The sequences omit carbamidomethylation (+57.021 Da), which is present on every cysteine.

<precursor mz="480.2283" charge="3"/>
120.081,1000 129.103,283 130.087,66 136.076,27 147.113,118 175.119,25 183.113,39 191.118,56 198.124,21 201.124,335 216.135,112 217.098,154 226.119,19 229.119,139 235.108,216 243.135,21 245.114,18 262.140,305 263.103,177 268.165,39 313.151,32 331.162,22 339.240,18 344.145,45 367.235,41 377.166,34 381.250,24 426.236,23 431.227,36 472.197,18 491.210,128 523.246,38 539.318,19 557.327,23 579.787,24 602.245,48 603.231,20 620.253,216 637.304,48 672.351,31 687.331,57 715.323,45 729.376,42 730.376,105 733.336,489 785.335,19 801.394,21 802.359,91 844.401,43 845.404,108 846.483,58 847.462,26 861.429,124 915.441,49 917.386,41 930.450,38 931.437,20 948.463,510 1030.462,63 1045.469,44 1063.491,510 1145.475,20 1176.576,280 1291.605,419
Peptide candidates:
1. FDLDSKLENDDK - 99%
PTMs: none | Molecular formula: C61H95N15O25 | Calculated monoisotopic mass: 1437.6624 Da | Precursor error: +0.5 ppm | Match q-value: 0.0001 | Protein: Iron-sulfur cluster assembly 2 homolog, mitochondrial (LOC113493014, A0A7E5VE71) | Location: 72-83 | Measured neutral mass: 1437.663 Da | Order not shown by the fragments: none
Explained peaks: 120.08 = imm(F), 129.10 = y1-H2O, 130.09 = y1-NH3, 147.11 = y1, 198.12 = int(SK-H2O), 201.12 = int(DL-CO), 216.14 = int(SK), 229.12 = int(DL), 235.11 = a2, 243.14 = int(LE), 245.11 = y2-NH3, 262.14 = y2, 263.10 = b2, 313.15 = int(DSK-H2O), 331.16 = int(DSK), 344.15 = int(DLD), 377.17 = y3, 491.21 = b4, 523.25 = b9-NH3^2, 579.79 = y10-H2O^2, 602.25 = y5-H2O, 603.23 = y5-NH3, 620.25 = y5, 637.30 = y11-H2O^2, 715.32 = y6-H2O, 733.34 = y6, 844.40 = y7-NH3, 861.43 = y7, 930.45 = b8-H2O, 931.44 = b8-NH3, 948.46 = b8, 1063.49 = y9, 1176.58 = y10, 1291.61 = y11

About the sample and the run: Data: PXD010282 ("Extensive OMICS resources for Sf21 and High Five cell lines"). Species listed for the study: Spodoptera frugiperda and Trichoplusia ni. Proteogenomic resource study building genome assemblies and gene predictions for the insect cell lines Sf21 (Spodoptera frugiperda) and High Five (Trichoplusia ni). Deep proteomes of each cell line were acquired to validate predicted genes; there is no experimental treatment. Sample details: strain: High Five; material: cells; extract: tryptic peptides, high pH reversed-phase prefractionated; method: MaxQuant Andromeda peak list, HCD FTMS. Digestion enzyme: trypsin. Peaks come from MaxQuant's processed lists, in which most multiply charged fragments are given as 1+.